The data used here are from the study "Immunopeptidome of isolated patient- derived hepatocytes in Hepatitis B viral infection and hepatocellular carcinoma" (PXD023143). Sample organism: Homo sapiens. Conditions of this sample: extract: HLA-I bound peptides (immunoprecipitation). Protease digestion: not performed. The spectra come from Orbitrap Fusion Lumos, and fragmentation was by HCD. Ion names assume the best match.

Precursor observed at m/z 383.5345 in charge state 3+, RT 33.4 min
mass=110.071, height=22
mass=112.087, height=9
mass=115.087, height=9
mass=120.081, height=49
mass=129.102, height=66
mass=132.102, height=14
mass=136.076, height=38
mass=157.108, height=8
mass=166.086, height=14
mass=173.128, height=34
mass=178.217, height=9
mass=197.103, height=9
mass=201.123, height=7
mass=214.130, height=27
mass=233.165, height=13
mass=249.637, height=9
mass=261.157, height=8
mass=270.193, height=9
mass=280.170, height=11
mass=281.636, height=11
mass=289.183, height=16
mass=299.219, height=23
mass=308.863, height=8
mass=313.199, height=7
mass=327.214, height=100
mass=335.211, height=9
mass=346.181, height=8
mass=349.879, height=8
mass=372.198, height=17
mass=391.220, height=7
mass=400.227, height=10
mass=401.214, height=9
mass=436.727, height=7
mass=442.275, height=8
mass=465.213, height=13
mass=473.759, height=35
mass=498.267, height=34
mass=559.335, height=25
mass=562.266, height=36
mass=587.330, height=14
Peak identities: 261.157 y2 +NK; 465.213 y4 +GM[+15.9949]; 562.266 y5 +P; 281.636 y5^2; 214.130 b2 +GR; 327.214 b3 +I; 587.330 b5 +PY; 129.102 y1-H2O; 401.214 y4-CH4SO; 498.267 y5-CH4SO; 249.637 y5-CH4SO^2; 197.103 b2-NH3; 299.219 a3; 559.335 a5; 112.087 immonium R-NH3; 136.076 immonium Y
Proposed peptides: {"GRIPYPGM[+15.9949]NK": "99%"}
Modifications: oxidation on M8 | Elemental formula: C50H81N15O14S | Monoisotopic mass: 1147.5808 Da | Mass error: +0.7 ppm | Backbone bonds with an ion: 5 of 9 | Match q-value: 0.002 | Protein: Tyrosine-protein kinase Fgr (FGR, P09769) | Species: Homo sapiens | Observed mass: 1147.582 Da | Order taken from the database: G1-R2, P4-Y5, G7-M8, N9-K10